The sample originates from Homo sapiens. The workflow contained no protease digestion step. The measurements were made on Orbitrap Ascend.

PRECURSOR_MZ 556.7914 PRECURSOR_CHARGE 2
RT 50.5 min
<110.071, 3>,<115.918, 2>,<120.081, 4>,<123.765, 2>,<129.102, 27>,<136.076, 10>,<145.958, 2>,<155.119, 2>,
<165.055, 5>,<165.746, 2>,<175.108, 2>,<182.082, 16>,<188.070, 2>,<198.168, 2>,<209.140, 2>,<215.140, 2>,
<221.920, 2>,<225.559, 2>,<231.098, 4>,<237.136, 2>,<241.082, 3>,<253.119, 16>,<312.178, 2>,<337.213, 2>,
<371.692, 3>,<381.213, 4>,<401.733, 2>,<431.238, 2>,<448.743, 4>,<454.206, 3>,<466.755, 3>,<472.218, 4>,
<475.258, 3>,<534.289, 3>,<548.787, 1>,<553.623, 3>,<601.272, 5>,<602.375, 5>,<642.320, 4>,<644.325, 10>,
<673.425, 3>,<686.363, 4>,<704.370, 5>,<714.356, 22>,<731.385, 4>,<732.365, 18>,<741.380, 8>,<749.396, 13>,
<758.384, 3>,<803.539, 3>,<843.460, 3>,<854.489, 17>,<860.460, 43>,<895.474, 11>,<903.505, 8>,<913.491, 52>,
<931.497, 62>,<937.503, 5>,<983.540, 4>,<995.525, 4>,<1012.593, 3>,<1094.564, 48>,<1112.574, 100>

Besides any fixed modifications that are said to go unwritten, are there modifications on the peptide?
No modification to report.

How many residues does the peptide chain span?
The peptide is 9 residues long.

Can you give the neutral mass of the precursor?
1111.568 Da, i.e. (m/z − 1.00728) × 2.

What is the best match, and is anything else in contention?
EEGRFLKAY, 0.99

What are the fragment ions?
| m/z | ion |
|---|---|
| 182.082 | y(1) |
| 253.119 | y(2) |
| 381.213 | y(3) |
| 854.489 | y(7) |
| 983.540 | y(8) |
| 472.218 | b(4) |
| 732.365 | b(6) |
| 860.460 | b(7) |
| 931.497 | b(8) |
| 241.082 | b(2)-H2O |
| 454.206 | b(4)-H2O |
| 601.272 | b(5)-H2O |
| 714.356 | b(6)-H2O |
| 913.491 | b(8)-H2O |
| 231.098 | a(2) |
| 704.370 | a(6) |
| 903.505 | a(8) |
| 1112.574 | precursor |
| 120.081 | immonium F |
| 136.076 | immonium Y |